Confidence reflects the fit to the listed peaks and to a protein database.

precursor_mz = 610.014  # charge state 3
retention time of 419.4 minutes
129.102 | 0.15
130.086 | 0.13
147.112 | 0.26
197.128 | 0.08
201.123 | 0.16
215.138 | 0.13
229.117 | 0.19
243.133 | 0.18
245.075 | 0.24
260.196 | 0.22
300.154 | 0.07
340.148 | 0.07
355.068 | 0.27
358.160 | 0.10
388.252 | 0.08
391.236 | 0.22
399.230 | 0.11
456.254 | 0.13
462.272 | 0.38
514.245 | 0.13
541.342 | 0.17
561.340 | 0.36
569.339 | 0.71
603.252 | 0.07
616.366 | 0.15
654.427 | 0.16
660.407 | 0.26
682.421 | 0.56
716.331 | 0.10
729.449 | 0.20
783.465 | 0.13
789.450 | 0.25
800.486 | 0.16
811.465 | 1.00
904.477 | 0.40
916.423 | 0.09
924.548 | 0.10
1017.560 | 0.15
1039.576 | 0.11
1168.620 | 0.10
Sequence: RIEGLLELDEVVAMLK
Assignment confidence: near certain
Bond coverage: 13 of 15 | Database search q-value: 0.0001 | Protein match: UBX domain-containing protein (TRIADDRAFT_58970, B3S466) | Location: 169-184 | Stretches of unproven order: R1-E3
Fragment matches:
129.102: y1-H2O
130.086: y1-NH3
147.112: y1
201.123: internal LD-CO
215.138: internal IE-CO
229.117: internal LD
243.133: internal IE
245.075: internal DE
260.196: y2
300.154: internal IEG
340.148: internal ELD-H2O
358.160: internal ELD
391.236: y3
399.230: b3
456.254: b4
462.272: y4
541.342: a5
561.340: y5
569.339: b5
654.427: a6
660.407: y6
682.421: b6
783.465: a7
789.450: y7
811.465: b7
904.477: y8
924.548: b8
1017.560: y9
1039.576: b9
1168.620: b10
Likely co-fragmented peptide: SSQELIEELALDILQK, charge 3, m/z 610.34; its peaks: y3 388.252, y5 616.366, y6 729.449, y7 800.486, b8 916.423

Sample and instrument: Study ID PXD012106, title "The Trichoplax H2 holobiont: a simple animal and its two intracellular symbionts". Sample species: Trichoplax sp. H2. FASP digestion of pooled Trichoplax (10 or 30 animals), 0.8-3 ug peptide, nanoLC 75 cm C18 column with 460 min gradient, Q Exactive Plus. Experimental condition: material: whole animals. Digestion enzyme: trypsin. Note that fragmentation was by HCD.